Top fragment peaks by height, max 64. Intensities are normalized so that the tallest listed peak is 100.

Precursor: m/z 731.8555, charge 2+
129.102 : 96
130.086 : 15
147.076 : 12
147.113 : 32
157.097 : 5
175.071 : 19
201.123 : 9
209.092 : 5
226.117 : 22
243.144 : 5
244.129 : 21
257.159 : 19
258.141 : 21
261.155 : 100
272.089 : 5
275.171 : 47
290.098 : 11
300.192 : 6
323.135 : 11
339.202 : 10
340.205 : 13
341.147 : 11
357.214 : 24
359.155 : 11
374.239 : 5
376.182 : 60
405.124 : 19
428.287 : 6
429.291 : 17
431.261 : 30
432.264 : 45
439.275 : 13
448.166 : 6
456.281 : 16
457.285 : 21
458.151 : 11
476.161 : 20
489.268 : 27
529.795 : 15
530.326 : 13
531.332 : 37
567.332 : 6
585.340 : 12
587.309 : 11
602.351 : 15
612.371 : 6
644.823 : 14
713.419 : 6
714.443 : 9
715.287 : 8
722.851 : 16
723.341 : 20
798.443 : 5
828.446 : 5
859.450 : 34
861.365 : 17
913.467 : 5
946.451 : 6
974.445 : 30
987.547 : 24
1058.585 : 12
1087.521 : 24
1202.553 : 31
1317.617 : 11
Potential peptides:
  SSDDAKEQLIDNK, 0.99
Molecular formula: C59H99N17O26; Calculated mass: 1461.6947 Da; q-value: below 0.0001; From protein: UDP-N-acetylglucosamine diphosphorylase (100118725, A0A7M7G7M0); Protein positions: 54-66; Residues the ladder does not order: E7-Q8
Peaks accounted for: 129.102 [y1-H2O]; 130.086 [y1-NH3]; 147.076 [a2]; 147.113 [y1]; 175.071 [b2]; 243.144 [y2-H2O]; 244.129 [y2-NH3]; 261.155 [y2]; 272.089 [b3-H2O]; 290.098 [b3]; 359.155 [y3-NH3]; 376.182 [y3]; 405.124 [b4]; 448.166 [a5]; 458.151 [b5-H2O]; 476.161 [b5]; 489.268 [y4]; 529.795 [y9++]; 587.309 [y10++]; 602.351 [y5]; 644.823 [y11++]; 715.287 [b7-H2O]; 722.851 [precursor-H2O++]; 723.341 [precursor-NH3++]; 859.450 [y7]; 861.365 [b8]; 946.451 [a9]; 974.445 [b9]; 987.547 [y8]; 1058.585 [y9]; 1087.521 [b10]; 1202.553 [b11]

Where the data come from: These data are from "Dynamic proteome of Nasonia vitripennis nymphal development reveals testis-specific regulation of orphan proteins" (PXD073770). The sample was taken from Nasonia vitripennis. Protein cleavage by trypsin. These spectra were measured on Q Exactive HF.